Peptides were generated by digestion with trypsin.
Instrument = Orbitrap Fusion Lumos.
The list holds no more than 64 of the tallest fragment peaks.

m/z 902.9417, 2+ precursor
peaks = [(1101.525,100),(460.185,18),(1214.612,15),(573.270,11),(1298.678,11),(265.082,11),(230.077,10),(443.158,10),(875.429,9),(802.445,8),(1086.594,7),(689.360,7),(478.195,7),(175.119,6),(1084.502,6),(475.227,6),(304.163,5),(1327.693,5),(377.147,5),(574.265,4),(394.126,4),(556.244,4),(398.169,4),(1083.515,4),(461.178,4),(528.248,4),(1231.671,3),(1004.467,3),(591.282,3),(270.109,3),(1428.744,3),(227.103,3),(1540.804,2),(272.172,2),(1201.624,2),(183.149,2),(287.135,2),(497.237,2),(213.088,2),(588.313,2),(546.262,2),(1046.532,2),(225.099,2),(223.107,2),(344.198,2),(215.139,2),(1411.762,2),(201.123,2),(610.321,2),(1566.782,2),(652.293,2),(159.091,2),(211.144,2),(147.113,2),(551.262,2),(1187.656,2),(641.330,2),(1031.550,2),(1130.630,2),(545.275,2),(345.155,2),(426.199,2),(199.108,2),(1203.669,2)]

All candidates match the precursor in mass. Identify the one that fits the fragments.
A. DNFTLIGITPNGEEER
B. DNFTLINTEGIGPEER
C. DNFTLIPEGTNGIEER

DNFTLIPEGTNGIEER, option C.

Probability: 0.99
Fragment annotation:
m/z 175.119: y1
m/z 183.149: internal-IP-28
m/z 199.108: internal-PE-28
m/z 211.144: internal-IP
m/z 215.139: internal-TL
m/z 227.103: internal-PE
m/z 230.077: b2
m/z 287.135: y2-17
m/z 304.163: y2
m/z 377.147: b3
m/z 460.185: b4-18
m/z 478.195: b4
m/z 551.262: y10^2
m/z 573.270: b5-18
m/z 591.282: b5
m/z 875.429: y8
m/z 1004.467: y9
m/z 1083.515: y10-18
m/z 1084.502: y10-17
m/z 1101.525: y10
m/z 1214.612: y11
m/z 1327.693: y12
m/z 1428.744: y13